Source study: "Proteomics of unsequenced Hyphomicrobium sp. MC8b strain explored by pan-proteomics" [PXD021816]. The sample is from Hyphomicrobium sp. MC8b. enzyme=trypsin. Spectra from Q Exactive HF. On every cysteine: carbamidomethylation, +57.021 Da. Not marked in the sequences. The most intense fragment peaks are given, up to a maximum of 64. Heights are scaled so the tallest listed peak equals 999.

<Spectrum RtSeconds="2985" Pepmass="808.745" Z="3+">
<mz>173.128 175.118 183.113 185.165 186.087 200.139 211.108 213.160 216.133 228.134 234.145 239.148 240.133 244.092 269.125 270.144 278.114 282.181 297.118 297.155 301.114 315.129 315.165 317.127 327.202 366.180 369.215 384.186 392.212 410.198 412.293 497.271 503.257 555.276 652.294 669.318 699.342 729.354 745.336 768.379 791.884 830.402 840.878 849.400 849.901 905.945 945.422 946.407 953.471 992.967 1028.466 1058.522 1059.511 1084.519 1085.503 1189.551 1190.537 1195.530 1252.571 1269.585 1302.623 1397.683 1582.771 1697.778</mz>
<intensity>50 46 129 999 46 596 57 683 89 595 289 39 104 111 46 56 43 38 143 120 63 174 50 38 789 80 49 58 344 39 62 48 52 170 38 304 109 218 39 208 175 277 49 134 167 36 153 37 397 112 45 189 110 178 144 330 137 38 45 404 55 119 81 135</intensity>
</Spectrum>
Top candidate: VINISSIN[+0.9840]GQKGQMGQVNYSASK
Posterior probability: 99%
Modifications: deamidation on N8
Molecular formula: C102H170N30O36S
Monoisotopic mass: 2423.2115 Da
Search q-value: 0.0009
Measured neutral mass: 2423.213 Da
Fragment matches: 185.165 a2 | 186.087 int. GQ | 200.139 int. IN-CO | 213.160 b2 | 216.133 y2-H2O | 228.134 int. IN | 234.145 y2 | 278.114 int. NY | 297.155 int. NIS-H2O | 301.114 int. N[+0.9840]GQ | 315.165 int. NIS | 317.127 int. GQM | 327.202 b3 | 392.212 y4 | 555.276 y5 | 652.294 y6-NH3 | 669.318 y6 | 699.342 y13++ | 768.379 y7 | 791.884 y15++ | 840.878 y16-NH3++ | 849.400 y16++ | 849.901 y16++ isotope | 905.945 y17++ | 953.471 y9 | 992.967 y19++ | 1084.519 y10 | 1195.530 y11-NH3 | 1252.571 y12-NH3 | 1269.585 y12 | 1397.683 y13 | 1582.771 y15 | 1697.778 y16